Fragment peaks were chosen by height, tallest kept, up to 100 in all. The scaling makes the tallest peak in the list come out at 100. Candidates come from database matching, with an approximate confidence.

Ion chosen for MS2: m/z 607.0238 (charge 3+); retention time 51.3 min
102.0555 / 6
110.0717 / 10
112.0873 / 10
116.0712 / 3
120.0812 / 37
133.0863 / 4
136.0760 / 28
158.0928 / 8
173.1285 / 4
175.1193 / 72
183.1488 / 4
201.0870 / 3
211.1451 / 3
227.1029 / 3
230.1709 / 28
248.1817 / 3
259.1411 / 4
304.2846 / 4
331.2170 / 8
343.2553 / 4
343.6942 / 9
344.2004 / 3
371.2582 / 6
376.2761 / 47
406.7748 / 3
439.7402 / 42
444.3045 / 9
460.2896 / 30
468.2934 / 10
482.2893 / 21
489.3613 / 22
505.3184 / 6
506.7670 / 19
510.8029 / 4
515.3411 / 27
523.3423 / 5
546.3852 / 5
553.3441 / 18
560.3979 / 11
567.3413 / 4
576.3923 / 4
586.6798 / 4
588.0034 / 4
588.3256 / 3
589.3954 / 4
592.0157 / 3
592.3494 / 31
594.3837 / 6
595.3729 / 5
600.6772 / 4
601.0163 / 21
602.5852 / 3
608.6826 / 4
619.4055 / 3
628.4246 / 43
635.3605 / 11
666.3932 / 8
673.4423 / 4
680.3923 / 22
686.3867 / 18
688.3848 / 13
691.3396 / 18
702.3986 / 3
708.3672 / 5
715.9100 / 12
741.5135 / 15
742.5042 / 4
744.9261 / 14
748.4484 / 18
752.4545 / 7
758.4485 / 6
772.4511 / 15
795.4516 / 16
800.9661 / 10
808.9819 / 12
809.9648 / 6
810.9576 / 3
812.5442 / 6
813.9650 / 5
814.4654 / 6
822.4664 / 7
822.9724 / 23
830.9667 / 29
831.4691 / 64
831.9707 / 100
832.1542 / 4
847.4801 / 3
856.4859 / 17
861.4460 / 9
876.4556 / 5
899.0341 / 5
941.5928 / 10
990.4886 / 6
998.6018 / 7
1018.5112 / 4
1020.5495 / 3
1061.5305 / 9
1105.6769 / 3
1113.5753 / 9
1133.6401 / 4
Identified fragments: none made
Potential peptides: not identified
Measured neutral mass: 1818.050 Da

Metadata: The sample originates from Rattus norvegicus. Sample conditions: material: adenohypophysis; multiplexed conditions: negative control and GnRH (gonadorelin) treated. The proteins underwent trypsin digestion. Fragmentation was carried out by HCD, with Q Exactive HF as the instrument.